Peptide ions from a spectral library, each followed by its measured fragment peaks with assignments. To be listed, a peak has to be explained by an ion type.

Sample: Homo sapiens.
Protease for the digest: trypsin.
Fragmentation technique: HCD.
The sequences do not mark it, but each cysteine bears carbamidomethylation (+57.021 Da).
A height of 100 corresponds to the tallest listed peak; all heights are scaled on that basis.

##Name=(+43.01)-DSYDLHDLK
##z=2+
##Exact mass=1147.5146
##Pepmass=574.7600
|| # || m/z (Th) || Relative || Ion ||
|| 1 || 136.08 || 100 || immonium Y ||
|| 2 || 129.10 || 65 || y1-H2O ||
|| 3 || 147.11 || 60 || y1 ||
|| 4 || 740.39 || 38 || y6 ||
|| 5 || 260.20 || 30 || y2 ||
|| 6 || 512.28 || 25 || y4 ||
|| 7 || 110.07 || 22 || immonium H ||
|| 8 || 131.04 || 22 || a1 ||
|| 9 || 130.09 || 18 || y1-NH3 ||
|| 10 || 253.09 || 18 || int. HD ||
|| 11 || 625.37 || 16 || y5 ||
|| 12 || 159.04 || 16 || b1 ||
|| 13 || 903.46 || 14 || y7 ||
|| 14 || 481.20 || 9 || int. DLHD ||
|| 15 || 366.13 || 8 || int. SYD ||
|| 16 || 366.18 || 7 || int. DLH ||
|| 17 || 375.22 || 7 || y3 ||
|| 18 || 990.49 || 6 || y8 ||
|| 19 || 889.33 || 6 || b7 ||
|| 20 || 495.75 || 4 || y8^2 ||
//
Estimated confidence: 0.90